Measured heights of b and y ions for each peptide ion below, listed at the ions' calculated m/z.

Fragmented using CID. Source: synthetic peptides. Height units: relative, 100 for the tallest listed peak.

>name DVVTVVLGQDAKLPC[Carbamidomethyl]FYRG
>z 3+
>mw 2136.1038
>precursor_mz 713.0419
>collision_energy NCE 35
mz;norm. int.;Annotation
215.103;4;b2+
232.140;1;y2+
314.171;6;b3+
351.655;1;y5++
395.204;10;y3+
400.181;51;y6++
415.219;4;b4+
456.723;12;y7++
514.287;9;b5+
520.771;12;y8++
542.272;8;y4+
556.289;14;y9++
613.343;85;b12++
613.356;85;b6+
613.803;85;y10++
669.885;25;b13++
677.832;11;y11++
702.303;8;y5+
706.343;20;y12++
718.411;1;b14++
726.440;19;b7+
762.885;37;y13++
783.461;5;b8+
798.427;2;b15++
799.356;100;y6+
812.419;86;y14++
861.953;31;y15++
871.961;1;b16++
911.520;4;b9+
912.440;87;y7+
912.477;87;y16++
953.493;7;b17++
962.011;69;y17++
1011.546;2;y18++
1026.547;2;b10+
1031.543;1;b18++
1040.535;2;y8+
1097.584;12;b11+
1111.572;1;y9+
1225.679;18;b12+
1226.599;13;y10+
1338.763;13;b13+
1411.679;1;y12+
1722.900;1;y15+
//

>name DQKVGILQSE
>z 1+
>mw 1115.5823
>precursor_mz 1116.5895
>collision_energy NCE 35
mz;norm. int.;Annotation
363.151;2;y3+
372.188;2;b3+
471.256;15;b4+
476.235;2;y4+
528.278;3;b5+
589.319;1;y5+
641.362;29;b6+
646.341;7;y6+
745.409;20;y7+
754.446;29;b7+
873.504;30;y8+
882.504;33;b8+
969.536;25;b9+
1001.563;100;y9+
//

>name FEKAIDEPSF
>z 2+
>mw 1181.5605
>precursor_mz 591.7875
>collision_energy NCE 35
mz;norm. int.;Annotation
166.086;1;y1+
253.118;15;y2+
277.118;12;b2+
295.171;2;b5++
350.171;100;y3+
352.684;1;b6++
405.213;8;b3+
417.206;1;b7++
453.732;1;y8++
465.732;15;b8++
476.250;11;b4+
479.214;17;y4+
509.248;35;b9++
518.253;4;y9++
589.334;1;b5+
594.241;1;y5+
704.361;35;b6+
707.325;7;y6+
778.362;15;y7+
833.404;86;b7+
906.457;23;y8+
930.457;3;b8+
1017.489;17;b9+
1035.499;2;y9+
//

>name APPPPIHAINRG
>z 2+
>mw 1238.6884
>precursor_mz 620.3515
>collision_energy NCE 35
mz;norm. int.;Annotation
232.140;1;y2+
266.150;2;b3+
334.185;1;y6++
346.183;1;y3+
363.203;1;b4+
391.221;1;b8++
439.254;3;y8++
459.267;1;y4+
460.255;1;b5+
487.780;7;y9++
530.305;3;y5+
536.307;100;y10++
573.340;4;b6+
582.835;18;b11++
584.833;19;y11++
667.363;1;y6+
710.398;1;b7+
780.448;1;y7+
781.436;1;b8+
877.500;4;y8+
894.520;1;b9+
974.553;11;y9+
1008.562;1;b10+
1071.606;18;y10+
1164.664;1;b11+
1168.659;1;y11+
//

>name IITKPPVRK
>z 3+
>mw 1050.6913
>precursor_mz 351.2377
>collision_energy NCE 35
mz;norm. int.;Annotation
147.113;1;y1+
152.111;1;y2++
227.175;12;b2+
250.171;1;y4++
277.189;1;b5++
298.698;5;y5++
303.214;1;y2+
325.715;1;b6++
328.223;1;b3+
362.745;1;y6++
375.250;1;b7++
402.282;1;y3+
413.269;100;y7++
453.300;1;b8++
456.318;1;b4+
469.811;20;y8++
499.335;1;y4+
553.371;1;b5+
596.388;9;y5+
650.424;1;b6+
724.483;1;y6+
825.531;1;y7+
//

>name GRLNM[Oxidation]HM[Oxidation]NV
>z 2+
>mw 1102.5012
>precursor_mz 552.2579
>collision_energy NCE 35
mz;norm. int.;Annotation
214.130;2;b2+
232.129;3;y2+
327.214;2;b3+
363.179;9;b6++
379.165;14;y3+
389.155;1;y6++
436.697;52;b7++
441.257;4;b4+
445.697;3;y7++
493.718;100;b8++
516.224;8;y4+
523.747;1;y8++
588.292;11;b5+
663.259;2;y5+
725.351;29;b6+
777.302;1;y6+
872.387;7;b7+
890.386;2;y7+
//

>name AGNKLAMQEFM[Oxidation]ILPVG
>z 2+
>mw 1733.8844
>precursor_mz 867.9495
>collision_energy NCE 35
mz;norm. int.;Annotation
272.160;20;y3+
371.204;1;b4+
385.245;5;y4+
472.237;1;b9++
484.288;3;b5+
498.329;1;y5+
545.771;1;b10++
555.325;6;b6+
619.289;4;b11++
645.364;2;y6+
675.831;24;b12++
686.365;8;b7+
732.373;19;b13++
746.899;1;y13++
780.899;8;b14++
792.432;11;y7+
814.424;10;b8+
830.433;40;b15++
832.431;3;y15++
921.475;3;y8+
943.467;5;b9+
1049.534;5;y9+
1090.535;4;b10+
1180.574;5;y10+
1237.570;3;b11+
1251.611;2;y11+
1350.654;12;b12+
1364.695;1;y12+
1463.739;100;b13+
1492.790;1;y13+
//

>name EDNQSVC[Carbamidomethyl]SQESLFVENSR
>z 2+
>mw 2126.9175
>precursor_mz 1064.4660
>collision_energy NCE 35
mz;norm. int.;Annotation
359.120;3;b3+
376.194;16;y3+
487.178;7;b4+
505.237;55;y4+
574.210;3;b5+
604.305;54;y5+
648.315;1;y11++
673.279;9;b6+
728.330;1;y12++
751.373;100;y6+
821.380;2;y14++
833.309;4;b7+
864.457;21;y7+
885.410;6;y15++
920.341;2;b8+
942.431;9;y16++
951.489;42;y8+
999.945;1;y17++
1048.400;6;b9+
1080.532;28;y9+
1177.443;12;b10+
1208.591;14;y10+
1264.475;7;b11+
1295.623;31;y11+
1377.559;20;b12+
1455.653;78;y12+
1524.627;21;b13+
1554.722;11;y13+
1623.696;23;b14+
1641.754;17;y14+
1752.738;7;b15+
1769.812;1;y15+
1866.781;3;b16+
1953.813;3;b17+
//

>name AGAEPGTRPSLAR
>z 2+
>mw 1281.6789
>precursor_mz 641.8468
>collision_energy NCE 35
mz;norm. int.;Annotation
200.103;1;b3+
246.156;1;y2+
329.146;2;b4+
350.217;1;y6++
359.240;1;y3+
370.688;1;b8++
400.741;1;y7++
426.198;1;b5+
429.251;1;y8++
446.272;1;y4+
462.730;1;b10++
477.778;100;y9++
483.220;1;b6+
519.272;1;b11++
542.299;5;y10++
543.325;17;y5+
554.791;1;b12++
577.817;2;y11++
584.267;1;b7+
606.328;2;y12++
699.426;1;y6+
740.369;6;b8+
800.474;1;y7+
837.421;1;b9+
857.495;1;y8+
924.453;1;b10+
954.548;2;y9+
1037.537;1;b11+
1083.591;1;y10+
1108.575;10;b12+
1154.628;1;y11+
//

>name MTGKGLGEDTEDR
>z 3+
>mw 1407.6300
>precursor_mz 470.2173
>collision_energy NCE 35
mz;norm. int.;Annotation
175.119;3;y1+
233.095;12;b2+
260.622;2;y4++
290.117;7;b3+
290.146;7;y2+
294.662;1;b6++
318.135;3;y5++
323.173;1;b7++
382.656;1;y6++
387.694;8;b8++
411.167;4;y7++
418.212;2;b4+
419.188;9;y3+
445.208;7;b9++
475.233;1;b5+
495.732;6;b10++
520.236;9;y4+
560.253;3;b11++
560.267;3;y10++
588.317;6;b6+
588.778;100;y11++
617.766;5;b12++
635.263;11;y5+
639.302;100;y12++
645.339;4;b7+
764.306;1;y6+
774.381;2;b8+
821.327;3;y7+
889.408;2;b9+
934.411;1;y8+
990.456;1;b10+
991.433;1;y9+
//

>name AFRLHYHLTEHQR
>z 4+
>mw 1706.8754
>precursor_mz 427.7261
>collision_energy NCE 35
mz;norm. int.;Annotation
147.417;2;y3+++
152.092;1;y2++
175.119;10;y1+
188.111;2;b3++
209.124;1;b5+++
219.113;2;b2+
220.622;38;y3++
224.114;2;y5+++
263.478;1;b6+++
285.143;5;y4++
303.178;68;y2+
307.495;40;y7+++
313.182;57;b5++
335.667;12;y5++
361.849;100;y8+++
380.542;65;b9+++
392.209;38;y6++
394.714;59;b6++
407.535;1;y9+++
423.556;6;b10+++
440.236;45;y3+
460.738;88;y7++
463.243;37;b7++
469.242;32;b11+++
488.298;4;b4+
497.264;32;y11+++
511.928;12;b12+++
519.785;26;b8++
542.270;50;y8++
546.287;45;y12+++
569.279;27;y4+
570.309;18;b9++
610.800;1;y9++
625.357;97;b5+
634.830;23;b10++
667.342;1;y10++
670.327;33;y5+
703.360;9;b11++
767.389;1;b12++
783.411;14;y6+
788.420;17;b6+
920.470;1;y7+
925.479;1;b7+
1139.611;1;b9+
1268.653;1;b10+
//

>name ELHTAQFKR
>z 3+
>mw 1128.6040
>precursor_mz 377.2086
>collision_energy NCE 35
mz;norm. int.;Annotation
152.111;1;y2++
175.119;7;y1+
190.600;1;b3++
225.645;14;y3++
241.124;1;b4++
243.134;11;b2+
276.642;4;b5++
289.674;10;y4++
303.214;7;y2+
325.193;41;y5++
340.672;2;b6++
375.716;45;y6++
414.206;1;b7++
444.246;100;y7++
450.282;23;y3+
478.253;6;b8++
481.241;2;b4+
500.788;8;y8++
552.278;3;b5+
578.341;16;y4+
649.378;2;y5+
680.336;1;b6+
750.426;1;y6+
827.405;1;b7+
887.485;1;y7+
//